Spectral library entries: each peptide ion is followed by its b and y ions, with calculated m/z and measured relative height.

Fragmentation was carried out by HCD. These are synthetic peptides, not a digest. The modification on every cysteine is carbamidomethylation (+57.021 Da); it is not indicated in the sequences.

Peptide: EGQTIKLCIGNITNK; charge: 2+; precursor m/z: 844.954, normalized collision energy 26
147.113	22	y(1)
261.156	53	y(2)
315.130	21	b(3)
362.203	74	y(3)
416.178	28	b(4)
475.287	6	y(4)
529.262	28	b(5)
580.826	21	y(10) 2+
607.814	16	b(11) 2+
637.368	8	y(11) 2+
646.352	60	y(6)
664.356	9	b(12) 2+
687.892	21	y(12) 2+
714.879	10	b(13) 2+
751.922	5	y(13) 2+
759.436	20	y(7)
770.441	37	b(7)
780.432	61	y(14) 2+
919.467	66	y(8)
930.471	23	b(8)
1032.551	94	y(9)
1043.555	33	b(9)
1160.646	100	y(10)
1214.620	21	b(11)
1273.730	24	y(11)
1327.704	19	b(12)
1374.777	9	y(12)
1428.752	7	b(13)
1542.794	7	b(14)

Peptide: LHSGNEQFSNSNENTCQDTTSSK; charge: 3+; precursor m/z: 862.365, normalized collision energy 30
147.113	9	y(1)
234.145	25	y(2)
251.150	41	b(2)
319.648	5	b(6) 2+
319.653	5	y(6) 2+
321.177	40	y(3)
338.182	6	b(3)
383.678	11	b(7) 2+
383.682	11	y(7) 2+
395.204	2	b(4)
422.225	27	y(4)
457.212	6	b(8) 2+
463.698	14	y(8) 2+
500.728	4	b(9) 2+
509.247	12	b(5)
514.222	13	y(9) 2+
523.272	30	y(5)
557.749	4	b(10) 2+
571.243	5	y(10) 2+
601.265	14	b(11) 2+
635.764	3	y(11) 2+
638.289	60	b(6)
638.299	60	y(6)
692.786	5	y(12) 2+
722.808	20	b(13) 2+
736.302	3	y(13) 2+
766.348	100	b(7)
766.358	100	y(7)
779.829	5	b(14) 2+
793.323	3	y(14) 2+
830.353	11	b(15) 2+
836.839	4	y(15) 2+
910.369	3	b(16) 2+
910.374	3	y(16) 2+
913.416	41	b(8)
926.388	63	y(8)
1000.448	22	b(9)
1027.436	45	y(9)
1114.491	22	b(10)
1124.456	21	y(20) 2+
1141.479	48	y(10)
1201.523	14	b(11)
1270.522	19	y(11)
1315.566	9	b(12)
1384.564	13	y(12)
1444.609	9	b(13)
1471.597	8	y(13)
1585.640	4	y(14)
1672.672	4	y(15)

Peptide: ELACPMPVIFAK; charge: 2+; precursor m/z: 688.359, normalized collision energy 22
147.113	3	y(1)
218.150	2	y(2)
243.134	10	b(2)
314.171	9	b(3)
365.218	4	y(3)
451.762	11	y(8) 2+
474.202	16	b(4)
531.777	32	y(9) 2+
567.296	10	y(10) 2+
674.424	12	y(6)
805.464	2	y(7)
902.517	100	y(8)
1062.547	18	y(9)
1133.585	11	y(10)

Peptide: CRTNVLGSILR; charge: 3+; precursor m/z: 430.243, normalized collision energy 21
175.119	3	y(1)
244.663	1	y(4) 2+
266.618	2	b(4) 2+
273.174	1	y(5) 2+
288.203	5	y(2)
316.153	12	b(5) 2+
329.716	5	y(6) 2+
372.695	3	b(6) 2+
401.287	4	y(3)
488.319	9	y(4)
532.230	27	b(4)
545.341	100	y(5)
631.298	74	b(5)
658.425	19	y(6)
744.382	2	b(6)
801.404	1	b(7)
888.436	1	b(8)

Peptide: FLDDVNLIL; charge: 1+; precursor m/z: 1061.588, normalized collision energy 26
245.186	3	y(2)
261.160	6	b(2)
376.187	8	b(3)
472.313	2	y(4)
491.214	22	b(4)
590.282	22	b(5)
704.325	37	b(6)
817.409	100	b(7)
930.493	33	b(8)

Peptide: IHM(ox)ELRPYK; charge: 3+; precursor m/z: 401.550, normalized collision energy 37
147.113	100	y(1)
251.150	80	b(2)
310.176	38	y(2)
338.711	25	y(5) 2+
407.229	38	y(3)
527.228	25	b(4)
563.330	20	y(4)
676.414	49	y(5)
805.457	40	y(6)
952.492	8	y(7)

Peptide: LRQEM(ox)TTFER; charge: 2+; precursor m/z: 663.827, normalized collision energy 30
175.119	100	y(1)
270.192	27	b(2)
304.162	4	y(2)
451.230	10	y(3)
527.294	34	b(4)
552.278	22	y(4)
653.325	15	y(5)
674.329	4	b(5)
800.361	19	y(6)
876.424	17	b(7)
929.403	14	y(7)
1023.493	13	b(8)
1057.462	29	y(8)
1152.535	45	b(9)

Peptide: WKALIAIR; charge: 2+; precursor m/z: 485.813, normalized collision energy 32
175.119	7	y(1)
288.203	1	y(2)
315.182	7	b(2)
342.216	2	b(6) 2+
359.240	7	y(3)
386.219	6	b(3)
392.774	10	y(7) 2+
472.324	12	y(4)
499.303	1	b(4)
585.408	21	y(5)
612.387	1	b(5)
656.445	100	y(6)
683.424	1	b(6)
784.540	14	y(7)

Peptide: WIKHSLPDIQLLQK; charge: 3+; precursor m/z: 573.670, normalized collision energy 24
147.113	5	y(1)
275.171	3	y(2)
300.171	3	b(2)
315.203	1	y(5) 2+
326.682	3	b(5) 2+
371.745	1	y(6) 2+
383.224	23	b(6) 2+
388.255	3	y(3)
431.750	2	b(7) 2+
477.785	100	y(8) 2+
489.264	8	b(8) 2+
501.340	6	y(4)
534.327	3	y(9) 2+
545.806	6	b(9) 2+
565.325	2	b(4)
609.835	5	b(10) 2+
629.398	10	y(5)
646.372	4	y(11) 2+
652.357	6	b(5)
666.377	6	b(11) 2+
710.420	13	y(12) 2+
722.919	4	b(12) 2+
742.482	10	y(6)
765.441	34	b(6)
766.962	5	y(13) 2+
786.948	3	b(13) 2+
857.509	9	y(7)
954.562	45	y(8)
977.520	2	b(8)
1090.604	1	b(9)

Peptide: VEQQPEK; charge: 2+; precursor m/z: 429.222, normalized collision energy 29
147.113	24	y(1)
229.118	34	b(2)
276.155	5	y(2)
357.177	6	b(3)
373.208	100	y(3)
485.235	5	b(4)
501.267	7	y(4)
629.325	40	y(5)
758.368	72	y(6)

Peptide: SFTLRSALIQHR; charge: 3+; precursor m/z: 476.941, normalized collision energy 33
156.593	1	y(2) 2+
175.119	12	y(1)
220.622	1	y(3) 2+
235.108	7	b(2)
277.164	2	y(4) 2+
312.178	7	y(2)
333.706	1	y(5) 2+
336.155	1	b(3)
382.208	1	b(7) 2+
440.236	20	y(3)
490.791	3	y(8) 2+
547.333	14	y(9) 2+
553.320	13	y(4)
559.322	1	b(10) 2+
597.857	100	y(10) 2+
605.341	1	b(5)
666.405	5	y(5)
671.391	13	y(11) 2+
692.373	1	b(6)
737.442	1	y(6)
763.410	8	b(7)
824.474	4	y(7)
876.494	10	b(8)
989.578	1	b(9)
1117.636	1	b(10)

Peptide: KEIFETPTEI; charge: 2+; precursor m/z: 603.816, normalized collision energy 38
132.102	100	y(1)
258.145	35	b(2)
362.192	11	y(3)
371.229	51	b(3)
423.224	4	b(7) 2+
459.245	37	y(4)
518.297	32	b(4)
560.293	8	y(5)
647.340	49	b(5)
748.388	88	b(6)
845.440	6	b(7)
946.488	12	b(8)
1075.531	4	b(9)